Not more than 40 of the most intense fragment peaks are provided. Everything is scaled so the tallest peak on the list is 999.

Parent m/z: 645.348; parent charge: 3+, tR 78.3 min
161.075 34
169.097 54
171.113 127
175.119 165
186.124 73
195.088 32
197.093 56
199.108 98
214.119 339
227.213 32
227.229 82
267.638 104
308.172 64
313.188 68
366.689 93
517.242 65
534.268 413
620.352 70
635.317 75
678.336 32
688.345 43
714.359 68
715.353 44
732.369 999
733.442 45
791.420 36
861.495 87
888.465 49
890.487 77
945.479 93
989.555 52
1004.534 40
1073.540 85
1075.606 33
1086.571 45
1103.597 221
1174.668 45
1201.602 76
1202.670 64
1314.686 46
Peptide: VNVLGHLQQGGVPTPFDR [confident]
PTMs: none
Molecular formula: C86H136N26O25
Monoisotopic mass: 1933.0170 Da
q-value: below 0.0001
Protein match: ATP-dependent 6-phosphofructokinase (pfklb, A0A0R4ID68)
Species: Danio rerio
Observed mass: 1933.022 Da
Order taken from the database: V1-N2, L4-H6, P15-D17
Interpreted peaks: 732.369 -> y6+, 534.268 -> y4+, 214.119 -> b2+, 1103.597 -> b11+, 175.119 -> y1+, 171.113 -> int(LG), 267.638 -> y4++, 199.108 -> int(PT), 366.689 -> y6++, 945.479 -> y9+, 861.495 -> b8+, 1073.540 -> y10+, 1201.602 -> y11+, 635.317 -> y5+, 186.124 -> a2+, 620.352 -> b6+, 714.359 -> y6-H2O+, 313.188 -> b3+, 517.242 -> y4-NH3+, 1202.670 -> b12+, 308.172 -> int(LGH), 197.093 -> b2-NH3+, 989.555 -> b9+, 888.465 -> y8+, 1314.686 -> y12+, 733.442 -> b7+, 1174.668 -> a12+, 1086.571 -> b11-NH3+, 1075.606 -> a11+, 195.088 -> int(GH)

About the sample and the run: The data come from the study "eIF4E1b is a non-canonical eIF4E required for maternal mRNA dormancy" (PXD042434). organism=Danio rerio. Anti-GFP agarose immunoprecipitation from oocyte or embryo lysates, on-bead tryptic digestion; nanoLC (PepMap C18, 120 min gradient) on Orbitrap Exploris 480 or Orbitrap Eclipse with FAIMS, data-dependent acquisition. Digestion was done with trypsin. The technique used to fragment the peptides was HCD.